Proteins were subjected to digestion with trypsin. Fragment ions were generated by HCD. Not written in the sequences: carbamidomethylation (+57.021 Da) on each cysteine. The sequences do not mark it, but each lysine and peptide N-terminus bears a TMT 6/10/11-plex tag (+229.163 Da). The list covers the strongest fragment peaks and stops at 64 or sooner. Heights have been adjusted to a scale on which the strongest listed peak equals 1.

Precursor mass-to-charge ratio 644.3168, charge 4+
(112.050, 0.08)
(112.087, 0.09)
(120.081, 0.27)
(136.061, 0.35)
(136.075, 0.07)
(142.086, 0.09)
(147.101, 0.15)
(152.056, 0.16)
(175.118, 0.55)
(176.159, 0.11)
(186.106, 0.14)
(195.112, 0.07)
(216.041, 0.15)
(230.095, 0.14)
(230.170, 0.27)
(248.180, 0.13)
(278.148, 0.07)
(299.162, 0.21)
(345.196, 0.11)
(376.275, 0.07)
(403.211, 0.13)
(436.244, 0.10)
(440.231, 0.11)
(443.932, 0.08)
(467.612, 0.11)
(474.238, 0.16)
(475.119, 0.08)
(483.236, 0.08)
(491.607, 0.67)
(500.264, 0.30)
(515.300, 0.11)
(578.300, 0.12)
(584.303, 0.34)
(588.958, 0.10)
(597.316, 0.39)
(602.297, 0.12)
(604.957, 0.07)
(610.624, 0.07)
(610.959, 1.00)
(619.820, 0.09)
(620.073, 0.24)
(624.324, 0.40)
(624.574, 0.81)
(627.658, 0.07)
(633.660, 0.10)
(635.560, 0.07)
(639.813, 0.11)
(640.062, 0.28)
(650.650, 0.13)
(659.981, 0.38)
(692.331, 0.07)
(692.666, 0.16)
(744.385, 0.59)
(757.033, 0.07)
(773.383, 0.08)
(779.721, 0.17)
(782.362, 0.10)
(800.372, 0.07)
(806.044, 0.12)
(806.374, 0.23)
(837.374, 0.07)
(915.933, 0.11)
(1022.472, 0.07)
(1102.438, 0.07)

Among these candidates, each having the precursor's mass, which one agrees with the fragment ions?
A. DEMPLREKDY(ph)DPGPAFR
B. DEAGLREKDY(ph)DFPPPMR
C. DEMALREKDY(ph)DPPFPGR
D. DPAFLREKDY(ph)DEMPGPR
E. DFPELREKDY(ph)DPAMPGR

Pick B, DEAGLREKDY(ph)DFPPPMR. How many b and y ions match? 3 for A, 17 for B, 4 for C, 2 for D and 2 for E.

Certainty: 99%
Peak identities:
ion	m/z
b11^3	610.96
b9^3	491.61
y6	744.39
y1	175.12
y5	597.32
b12^3	659.98
y4	500.26
precursor-NH3^4	640.06
tag ion	230.17
immonium F	120.08
precursor-H3PO4^4+i	620.07
y5^2	299.16
b13^3+i	692.67
b2	474.24
immonium Y(ph)	216.04
y3	403.21
b4	602.30
b11^2	915.93
b1	345.20
precursor-H2O^4	639.81
b6^2	436.24
precursor-H3PO4^4	619.82
immonium R-NH3	112.09
y4-NH3	483.24
internal PP	195.11
y8	1102.44
immonium Y	136.08
b13^3	692.33
b15^3	757.03